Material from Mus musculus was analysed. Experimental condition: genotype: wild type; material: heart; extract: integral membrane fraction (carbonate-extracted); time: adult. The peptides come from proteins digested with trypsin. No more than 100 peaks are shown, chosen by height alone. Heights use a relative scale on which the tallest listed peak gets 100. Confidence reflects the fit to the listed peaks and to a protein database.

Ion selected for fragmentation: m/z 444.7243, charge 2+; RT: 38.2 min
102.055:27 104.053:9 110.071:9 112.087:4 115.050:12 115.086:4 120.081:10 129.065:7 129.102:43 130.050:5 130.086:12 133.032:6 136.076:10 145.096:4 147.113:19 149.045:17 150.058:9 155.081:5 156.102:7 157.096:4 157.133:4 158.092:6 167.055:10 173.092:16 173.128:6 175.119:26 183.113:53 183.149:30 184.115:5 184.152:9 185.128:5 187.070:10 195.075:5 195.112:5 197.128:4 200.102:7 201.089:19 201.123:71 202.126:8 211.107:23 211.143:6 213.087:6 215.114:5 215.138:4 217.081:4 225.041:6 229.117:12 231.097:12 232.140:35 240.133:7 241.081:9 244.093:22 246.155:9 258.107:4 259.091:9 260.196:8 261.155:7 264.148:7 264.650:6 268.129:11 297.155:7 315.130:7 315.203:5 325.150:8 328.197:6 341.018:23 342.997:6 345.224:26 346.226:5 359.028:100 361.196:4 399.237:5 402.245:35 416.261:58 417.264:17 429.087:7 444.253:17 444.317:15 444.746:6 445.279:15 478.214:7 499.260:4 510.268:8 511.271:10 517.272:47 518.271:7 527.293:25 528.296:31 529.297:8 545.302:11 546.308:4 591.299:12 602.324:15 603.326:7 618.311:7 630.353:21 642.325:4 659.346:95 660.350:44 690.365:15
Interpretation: EEIDGVAR
Match confidence: confident
Alternatives: none in contention
Mods: none | Calculated mass: 887.4349 Da | Matched intensity: 17% | Bond coverage: 6 of 7 | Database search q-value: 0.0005 | Protein: Protein SCO1 homolog, mitochondrial (Sco1, Q5SUC9) | Position in protein: 215-222 | Precursor neutral mass: 887.434 Da | Order not fixed by the main ion series: none
What each peak is:
102.055 → a1
112.087 → imm. R-17
158.092 → y1-17
175.119 → y1
231.097 → a2
241.081 → b2-18
246.155 → y2
259.091 → b2
328.197 → y3-17
345.224 → y3
346.226 → y3 isotope
402.245 → y4
499.260 → y5-18
517.272 → y5
518.271 → y5 isotope
630.353 → y6